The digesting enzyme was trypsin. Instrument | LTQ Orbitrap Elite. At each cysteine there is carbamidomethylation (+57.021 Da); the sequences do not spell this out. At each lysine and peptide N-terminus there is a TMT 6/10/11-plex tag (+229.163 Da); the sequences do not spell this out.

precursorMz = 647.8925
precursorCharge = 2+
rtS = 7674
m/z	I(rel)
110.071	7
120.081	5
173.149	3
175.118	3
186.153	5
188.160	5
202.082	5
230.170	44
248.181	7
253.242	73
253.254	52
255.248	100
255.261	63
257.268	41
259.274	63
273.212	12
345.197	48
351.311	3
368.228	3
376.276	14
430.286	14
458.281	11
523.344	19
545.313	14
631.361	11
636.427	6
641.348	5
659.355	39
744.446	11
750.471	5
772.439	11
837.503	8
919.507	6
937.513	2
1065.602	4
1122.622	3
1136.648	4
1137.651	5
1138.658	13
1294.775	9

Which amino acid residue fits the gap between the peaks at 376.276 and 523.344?
The peaks are 147.068 apart, matching phenylalanine (F) with residue mass 147.068.

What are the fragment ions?
  120.081 imm(F)
  230.170 intact tag
  345.197 b1+
  376.276 y1+
  430.286 a2+
  458.281 b2+
  523.344 y2+
  545.313 b3+
  631.361 a4+
  636.427 y3+
  641.348 b4-H2O+
  659.355 b4+
  744.446 a5+
  750.471 y4+
  772.439 b5+
  837.503 y5+
  919.507 b6+
  1294.775 precursor+

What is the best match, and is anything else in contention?
DISNIFK (very high)

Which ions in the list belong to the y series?
y1, y2, y3, y4 and y5.